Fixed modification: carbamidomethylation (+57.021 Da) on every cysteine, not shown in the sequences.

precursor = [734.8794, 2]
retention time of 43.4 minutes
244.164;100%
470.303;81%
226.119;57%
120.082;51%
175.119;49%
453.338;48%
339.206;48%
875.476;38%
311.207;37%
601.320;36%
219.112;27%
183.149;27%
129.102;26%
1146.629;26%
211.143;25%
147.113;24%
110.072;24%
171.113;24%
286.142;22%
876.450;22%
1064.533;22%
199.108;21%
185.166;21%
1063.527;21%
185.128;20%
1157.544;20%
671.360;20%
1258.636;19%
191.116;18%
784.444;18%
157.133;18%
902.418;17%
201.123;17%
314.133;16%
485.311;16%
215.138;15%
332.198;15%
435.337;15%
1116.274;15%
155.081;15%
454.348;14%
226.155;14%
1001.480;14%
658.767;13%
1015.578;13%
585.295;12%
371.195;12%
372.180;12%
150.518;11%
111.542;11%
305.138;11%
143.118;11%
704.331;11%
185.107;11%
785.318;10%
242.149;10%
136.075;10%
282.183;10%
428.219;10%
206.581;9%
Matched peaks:
y1	147.113
y2	244.164
y5	485.311
y7	671.360
y8	784.444
y12	1258.636
b2	211.143
y1-H2O	129.102
y2-H2O	226.155
a2	183.149
Proposed peptides:
  LPTDEELADAGLPK (90%)
Molecular formula: C64H105N15O24
Cleavages seen: 6 of 13
Neutral mass: 1467.744 Da
Order not shown by the fragments: L1-P2, T3-E6, A8-D9, A10-L12

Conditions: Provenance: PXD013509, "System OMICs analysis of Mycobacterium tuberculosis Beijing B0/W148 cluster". Organism(s): Mycobacterium tuberculosis. Sample details: material: cells; medium: Middlebrook 7H9 with OADC; extract: whole-cell lysate, in-gel trypsin digest. Digest: trypsin. Tandem mass spectra were obtained on Q Exactive.